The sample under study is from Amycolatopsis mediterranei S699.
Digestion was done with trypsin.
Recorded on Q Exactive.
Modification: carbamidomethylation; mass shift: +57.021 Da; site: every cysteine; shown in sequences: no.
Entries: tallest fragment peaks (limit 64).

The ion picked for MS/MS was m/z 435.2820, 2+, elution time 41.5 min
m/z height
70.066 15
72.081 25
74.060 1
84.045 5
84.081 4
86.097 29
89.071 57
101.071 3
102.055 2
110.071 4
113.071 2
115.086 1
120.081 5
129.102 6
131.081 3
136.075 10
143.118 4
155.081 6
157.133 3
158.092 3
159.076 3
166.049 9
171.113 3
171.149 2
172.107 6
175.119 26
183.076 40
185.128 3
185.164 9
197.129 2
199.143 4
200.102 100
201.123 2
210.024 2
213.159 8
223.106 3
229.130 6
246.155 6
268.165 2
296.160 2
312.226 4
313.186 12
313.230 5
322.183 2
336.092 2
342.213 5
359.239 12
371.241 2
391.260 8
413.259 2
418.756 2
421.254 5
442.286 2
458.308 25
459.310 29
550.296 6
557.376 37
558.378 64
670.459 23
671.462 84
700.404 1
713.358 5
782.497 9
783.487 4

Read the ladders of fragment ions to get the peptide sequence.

Converting the precursor at m/z 435.2820 (2+) to neutral mass gives 868.549 Da.

The y ladder begins at 19.018 (water plus a proton) and is read from the C-terminus:
y1 175.119: +156.101 = R
y2 246.155: +71.036 = A
y3 359.239: +113.084 = L/I
y4 458.308: +99.069 = V
y5 557.376: +99.068 = V
y6 670.459: +113.083 = L/I
Subtracting the last y ion from MH+: 199.10 = perhaps A + Q (order unknown)

Reading from the N-terminal end, the b series starts at a proton (1.007):
b2 200.102: +199.095 = perhaps A + Q (order unknown)
b3 313.186: +113.084 = L/I

What the steps support is (199.095 Da)LVVLAR; they leave the rest open. Leu and Ile weigh the same, so both are written L.

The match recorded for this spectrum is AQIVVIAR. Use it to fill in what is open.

199.095: AQ, 199.096 by calculation
Its calculated mass is 868.549 Da, and the precursor gives 868.549.

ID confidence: 95%
Fragment matches:
* 72.081 = V immonium
* 84.045 = Q-NH3 immonium
* 86.097 = L/I immonium
* 101.071 = Q immonium
* 157.133 = IA-CO internal
* 158.092 = y1-NH3
* 171.149 = VV-CO internal
* 172.107 = a2
* 175.119 = y1
* 183.076 = b2-NH3
* 185.128 = IA internal
* 185.164 = IV-CO internal
* 199.143 = VV internal
* 200.102 = b2
* 213.159 = IV internal
* 229.130 = y2-NH3
* 246.155 = y2
* 296.160 = b3-NH3
* 312.226 = IVV internal
* 313.186 = b3
* 342.213 = y3-NH3
* 359.239 = y3
* 458.308 = y4
* 557.376 = y5
* 670.459 = y6